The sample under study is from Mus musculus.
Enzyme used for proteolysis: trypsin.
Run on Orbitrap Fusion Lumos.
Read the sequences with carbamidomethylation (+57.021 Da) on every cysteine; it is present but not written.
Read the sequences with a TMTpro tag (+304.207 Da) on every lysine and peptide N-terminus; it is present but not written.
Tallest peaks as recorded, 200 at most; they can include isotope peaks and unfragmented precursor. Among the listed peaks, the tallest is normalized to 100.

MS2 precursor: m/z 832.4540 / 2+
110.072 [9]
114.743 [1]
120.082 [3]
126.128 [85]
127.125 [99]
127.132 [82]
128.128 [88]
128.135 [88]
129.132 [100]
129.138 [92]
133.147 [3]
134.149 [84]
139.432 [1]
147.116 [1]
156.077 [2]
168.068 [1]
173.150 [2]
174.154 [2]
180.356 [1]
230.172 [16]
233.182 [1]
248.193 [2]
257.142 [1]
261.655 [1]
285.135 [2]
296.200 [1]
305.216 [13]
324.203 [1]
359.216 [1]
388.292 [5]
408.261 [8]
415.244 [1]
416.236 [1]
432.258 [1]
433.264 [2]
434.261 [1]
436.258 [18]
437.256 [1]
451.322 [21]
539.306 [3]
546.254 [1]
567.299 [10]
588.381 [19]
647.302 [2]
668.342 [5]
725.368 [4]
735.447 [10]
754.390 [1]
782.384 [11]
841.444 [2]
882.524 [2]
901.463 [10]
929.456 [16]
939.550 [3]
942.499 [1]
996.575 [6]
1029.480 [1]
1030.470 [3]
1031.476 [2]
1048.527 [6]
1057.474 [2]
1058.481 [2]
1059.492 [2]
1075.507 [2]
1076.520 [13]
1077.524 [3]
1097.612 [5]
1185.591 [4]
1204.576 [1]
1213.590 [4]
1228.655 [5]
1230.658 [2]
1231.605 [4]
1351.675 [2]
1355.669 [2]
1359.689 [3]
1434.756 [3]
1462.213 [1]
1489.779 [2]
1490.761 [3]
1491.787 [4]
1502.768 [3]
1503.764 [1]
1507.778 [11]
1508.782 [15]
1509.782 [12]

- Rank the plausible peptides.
  MMTGGFFHK - confident

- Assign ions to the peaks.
  451.322 y1
588.381 y2
735.447 y3
882.524 y4
939.550 y5
996.575 y6
1097.612 y7
1228.655 y8
436.258 b1
567.299 b2
668.342 b3
725.368 b4
782.384 b5
929.456 b6
1076.520 b7
1213.590 b8
408.261 a1
539.306 a2
754.390 a5
901.463 a6
1048.527 a7
1185.591 a8
257.142 internal FH-CO
285.135 internal FH
110.072 imm(H)
120.082 imm(F)
305.216 cleaved tag
126.128 tag reporter
127.125 tag reporter
127.132 tag reporter
128.128 tag reporter
128.135 tag reporter
129.132 tag reporter
129.138 tag reporter
133.147 tag reporter
134.149 tag reporter
1077.524 b7 isotope

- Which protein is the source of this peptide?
  4-aminobutyrate aminotransferase, mitochondrial (Abat, P61922), residues 359 to 367.